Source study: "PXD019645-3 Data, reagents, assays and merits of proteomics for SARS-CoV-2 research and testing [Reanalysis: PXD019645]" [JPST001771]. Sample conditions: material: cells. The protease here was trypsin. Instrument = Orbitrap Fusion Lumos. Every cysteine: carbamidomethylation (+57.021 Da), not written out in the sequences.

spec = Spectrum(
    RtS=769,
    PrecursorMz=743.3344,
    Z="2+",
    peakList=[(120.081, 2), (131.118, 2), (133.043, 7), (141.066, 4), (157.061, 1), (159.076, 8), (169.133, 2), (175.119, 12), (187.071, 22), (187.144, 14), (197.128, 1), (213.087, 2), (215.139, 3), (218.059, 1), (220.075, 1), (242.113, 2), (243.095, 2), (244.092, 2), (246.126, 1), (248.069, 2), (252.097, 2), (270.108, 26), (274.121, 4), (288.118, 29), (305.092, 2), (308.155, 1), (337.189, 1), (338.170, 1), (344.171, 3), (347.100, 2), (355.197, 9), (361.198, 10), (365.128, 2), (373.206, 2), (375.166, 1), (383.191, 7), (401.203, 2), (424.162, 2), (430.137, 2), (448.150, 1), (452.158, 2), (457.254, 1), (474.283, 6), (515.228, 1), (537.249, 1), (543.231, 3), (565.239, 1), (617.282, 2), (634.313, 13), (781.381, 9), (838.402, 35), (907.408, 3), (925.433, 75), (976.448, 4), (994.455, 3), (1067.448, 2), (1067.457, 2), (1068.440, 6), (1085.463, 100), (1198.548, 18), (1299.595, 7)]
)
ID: GETLCSGFCLWR, 0.99
PTMs: only the fixed ones
Monoisotopic mass: 1484.6541 Da
Intensity explained: 89%
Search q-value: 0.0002
Measured neutral mass: 1484.654 Da
Order taken from the database: G1-E2
Fragment matches:
175.119,y1 +R
361.198,y2 +W
474.283,y3 +L
634.313,y4 +C
781.381,y5 +F
838.402,y6 +G
925.433,y7 +S
1085.463,y8 +C
543.231,y8²⁺
1198.548,y9 +L
1299.595,y10 +T
187.071,b2 +GE
288.118,b3 +T
401.203,b4 +L
344.171,y2-NH3
457.254,y3-NH3
617.282,y4-NH3
1067.457,y8-H2O
1068.440,y8-NH3
270.108,b3-H2O
383.191,b4-H2O
159.076,a2
373.206,a4
187.144,int. TL-CO
197.128,int. TL-H2O
215.139,int. TL
220.075,int. CS-CO
246.126,int. LC-CO
248.069,int. CS
274.121,int. LC
305.092,int. CSG
365.128,int. GFC
375.166,int. TLC
452.158,int. CSGF
120.081,immonium F
133.043,immonium C(cam)